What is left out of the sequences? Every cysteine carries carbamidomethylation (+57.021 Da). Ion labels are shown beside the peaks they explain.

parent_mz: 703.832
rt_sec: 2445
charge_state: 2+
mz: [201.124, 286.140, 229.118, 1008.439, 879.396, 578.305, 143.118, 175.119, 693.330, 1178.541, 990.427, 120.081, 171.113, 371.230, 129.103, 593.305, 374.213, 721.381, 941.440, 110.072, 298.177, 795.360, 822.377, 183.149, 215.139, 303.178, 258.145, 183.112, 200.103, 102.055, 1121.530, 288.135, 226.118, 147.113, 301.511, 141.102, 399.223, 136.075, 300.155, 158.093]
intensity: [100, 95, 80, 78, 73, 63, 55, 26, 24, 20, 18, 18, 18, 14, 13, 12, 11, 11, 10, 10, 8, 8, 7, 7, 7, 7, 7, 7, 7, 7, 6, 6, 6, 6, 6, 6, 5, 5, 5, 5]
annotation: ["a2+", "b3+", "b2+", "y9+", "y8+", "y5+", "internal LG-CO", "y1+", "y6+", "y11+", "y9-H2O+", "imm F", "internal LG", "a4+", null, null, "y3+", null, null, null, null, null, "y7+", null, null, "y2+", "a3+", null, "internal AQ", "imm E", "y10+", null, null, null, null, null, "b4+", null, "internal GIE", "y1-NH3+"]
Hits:
  DLGIEGEDGFAQR (prob. 99%)
PTMs: none
Formula: C59H91N17O23
Calculated mass: 1405.6474 Da
Backbone bonds with an ion: 10 of 12
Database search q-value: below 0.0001
Taxon: Streptomyces peucetius

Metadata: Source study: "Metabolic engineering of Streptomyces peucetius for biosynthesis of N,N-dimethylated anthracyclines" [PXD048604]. The material is from Streptomyces peucetius subsp. caesius. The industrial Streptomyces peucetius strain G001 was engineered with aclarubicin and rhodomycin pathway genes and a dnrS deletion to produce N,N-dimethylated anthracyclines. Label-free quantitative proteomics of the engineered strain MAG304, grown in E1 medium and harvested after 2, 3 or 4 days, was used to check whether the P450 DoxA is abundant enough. Biomass lysed in SDS buffer, chloroform-methanol precipitation, RapiGest, DTT/iodoacetamide, trypsin digestion, StageTip C18 desalting; nanoLC (HSS T3 C18) on Q Exactive HF, positive DDA, MaxQuant LFQ. The proteins had been digested by trypsin. Fragment spectra were generated by HCD and measured on Q Exactive HF.